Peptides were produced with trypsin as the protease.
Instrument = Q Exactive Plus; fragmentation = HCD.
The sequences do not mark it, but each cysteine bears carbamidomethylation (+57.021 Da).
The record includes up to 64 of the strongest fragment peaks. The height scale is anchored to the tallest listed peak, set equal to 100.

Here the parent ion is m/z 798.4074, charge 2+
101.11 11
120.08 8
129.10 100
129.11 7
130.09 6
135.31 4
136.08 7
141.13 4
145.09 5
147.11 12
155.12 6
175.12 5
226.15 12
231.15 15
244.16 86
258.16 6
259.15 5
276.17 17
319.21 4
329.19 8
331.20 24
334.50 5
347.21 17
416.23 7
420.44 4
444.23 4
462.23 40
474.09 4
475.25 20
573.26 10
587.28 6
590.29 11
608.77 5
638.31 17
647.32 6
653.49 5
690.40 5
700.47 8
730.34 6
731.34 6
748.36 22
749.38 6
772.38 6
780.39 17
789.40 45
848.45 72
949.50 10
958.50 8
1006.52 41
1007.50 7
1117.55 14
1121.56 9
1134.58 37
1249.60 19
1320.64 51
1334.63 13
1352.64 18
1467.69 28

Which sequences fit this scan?
KFADQGTPLYGSSPK (secure)

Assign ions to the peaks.
| m/z | ion |
|---|---|
| 129.10 | y1-18 |
| 244.16 | y2 |
| 848.45 | y8 |
| 1320.64 | y13 |
| 789.40 | prec-18^2 |
| 1006.52 | y10 |
| 462.23 | b4 |
| 1134.58 | y11 |
| 331.20 | y3 |
| 748.36 | b7 |
| 475.25 | y5 |
| 1249.60 | y12 |
| 1352.64 | b13 |
| 638.31 | y6 |
| 276.17 | b2 |
| 347.21 | b3 |
| 1117.55 | y11-17 |
| 1334.63 | b13-18 |
| 226.15 | y2-18 |
| 147.11 | y1 |
| 590.29 | b5 |
| 101.11 | a1 |
| 949.50 | y9 |
| 573.26 | b5-17 |
| 1121.56 | b10 |
| 120.08 | imm. F |
| 329.19 | b3-18 |
| 958.50 | b9 |
| 136.08 | imm. Y |
| 731.34 | b7-17 |
| 258.16 | b2-18 |
| 130.09 | y1-17 |
| 647.32 | b6 |
| 730.34 | b7-18 |
| 259.15 | b2-17 |
| 444.23 | b4-18 |
| 319.21 | a3 |